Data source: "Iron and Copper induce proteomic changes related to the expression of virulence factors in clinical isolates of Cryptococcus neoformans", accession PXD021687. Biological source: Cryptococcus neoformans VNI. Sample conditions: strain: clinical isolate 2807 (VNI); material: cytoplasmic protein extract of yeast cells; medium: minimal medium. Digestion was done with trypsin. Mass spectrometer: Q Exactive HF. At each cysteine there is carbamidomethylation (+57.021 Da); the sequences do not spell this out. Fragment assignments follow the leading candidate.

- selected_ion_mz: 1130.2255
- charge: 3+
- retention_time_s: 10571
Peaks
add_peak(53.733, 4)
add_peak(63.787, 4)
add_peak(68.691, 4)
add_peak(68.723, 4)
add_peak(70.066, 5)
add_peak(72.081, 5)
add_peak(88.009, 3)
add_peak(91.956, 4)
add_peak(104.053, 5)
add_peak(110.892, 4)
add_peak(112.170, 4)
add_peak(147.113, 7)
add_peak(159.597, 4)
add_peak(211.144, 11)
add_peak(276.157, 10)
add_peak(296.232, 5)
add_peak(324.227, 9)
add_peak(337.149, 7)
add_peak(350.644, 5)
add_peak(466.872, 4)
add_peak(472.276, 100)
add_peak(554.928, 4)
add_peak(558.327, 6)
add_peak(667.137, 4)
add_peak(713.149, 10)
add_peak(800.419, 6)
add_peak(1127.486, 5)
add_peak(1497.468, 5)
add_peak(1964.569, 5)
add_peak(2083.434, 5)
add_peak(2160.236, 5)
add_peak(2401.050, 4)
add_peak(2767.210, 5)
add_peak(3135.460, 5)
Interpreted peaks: 147.113 is y1+; 276.157 is y2+; 472.276 is y4+; 800.419 is y7+; 337.149 is b3-NH3+; 211.144 is PL internal; 324.227 is PLI internal; 558.327 is PLIYA internal; 70.066 is imm. P; 72.081 is imm. V; 104.053 is imm. M
Interpretation: QPQYSPMPTEVMAPLIYAGVNGMLDNVPVEK, 0.60
Observed mass: 3387.655 Da